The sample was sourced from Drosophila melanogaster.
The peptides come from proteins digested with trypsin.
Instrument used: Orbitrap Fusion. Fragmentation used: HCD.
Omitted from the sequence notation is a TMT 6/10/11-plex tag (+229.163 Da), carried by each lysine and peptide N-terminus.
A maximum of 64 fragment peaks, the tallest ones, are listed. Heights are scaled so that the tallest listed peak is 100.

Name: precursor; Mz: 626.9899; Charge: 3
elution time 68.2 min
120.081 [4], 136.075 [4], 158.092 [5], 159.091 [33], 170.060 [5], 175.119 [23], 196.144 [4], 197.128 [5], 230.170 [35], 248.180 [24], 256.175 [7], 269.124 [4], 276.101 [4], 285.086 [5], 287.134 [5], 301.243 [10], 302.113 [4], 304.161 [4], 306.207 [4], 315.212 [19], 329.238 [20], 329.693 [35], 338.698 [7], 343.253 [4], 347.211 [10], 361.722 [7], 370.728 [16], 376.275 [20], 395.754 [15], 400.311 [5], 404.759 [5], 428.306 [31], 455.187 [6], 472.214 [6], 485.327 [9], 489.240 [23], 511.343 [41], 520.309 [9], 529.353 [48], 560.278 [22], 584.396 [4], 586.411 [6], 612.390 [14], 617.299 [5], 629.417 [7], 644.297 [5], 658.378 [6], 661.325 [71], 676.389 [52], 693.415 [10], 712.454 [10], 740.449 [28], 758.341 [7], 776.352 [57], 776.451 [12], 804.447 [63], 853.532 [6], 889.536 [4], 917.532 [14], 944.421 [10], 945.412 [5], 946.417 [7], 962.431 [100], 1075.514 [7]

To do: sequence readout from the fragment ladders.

The precursor ion at m/z 626.9899 carries charge 3+, so its neutral mass is 1877.948 Da.

y ladder, starting at 19.018 for water plus a proton, read from the C-terminus:
y1 175.119: +156.101 = R
y2 304.161: +129.042 = E
y4 489.240: +185.079 = tentatively A + N, or G + Q, order unknown
y5 560.278: +71.038 = A
y6 661.325: +101.047 = T
y7 776.352: +115.027 = D
y8 962.431: +186.079 = W
y9 1075.514: +113.083 = L/I
The last y ion falls 803.44 short of MH+, which corresponds to a gap (residues unknown)

Here is the b series, read from the N-terminus and starting from a proton (1.007):
b1 329.238: +328.231 = V with the terminal +229.16
b2 428.306: +99.068 = V
b3 529.353: +101.047 = T
b4 676.389: +147.036 = M(+15.99)
b5 804.447: +128.058 = Q
b6 917.532: +113.085 = L/I

Result: VVTM(ox)QLWDTA[185.079 Da]ER, incomplete where a mass is shown. Any L could be I.

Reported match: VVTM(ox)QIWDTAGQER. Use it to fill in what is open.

185.079: GQ, 185.080 by calculation
Whole peptide: calculated 1877.951 Da, measured 1877.948.

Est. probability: 99%
Matched peaks:
mz,ion
158.092,y1-NH3
159.091,immonium W
175.119,y1
230.170,cleaved tag
276.101,int M(ox)Q
287.134,y2-NH3
301.243,a1
302.113,int WD
304.161,y2
329.238,b1
400.311,a2
428.306,b2
472.214,y4-NH3
489.240,y4
511.343,b3-H2O
529.353,b3
560.278,y5
612.390,b4-CH4SO
644.297,y6-NH3
658.378,b4-H2O
661.325,y6
676.389,b4
740.449,b5-CH4SO
758.341,y7-H2O
776.352,y7
776.451,a5
804.447,b5
853.532,b6-CH4SO
889.536,a6
917.532,b6
944.421,y8-H2O
945.412,y8-NH3
962.431,y8
1075.514,y9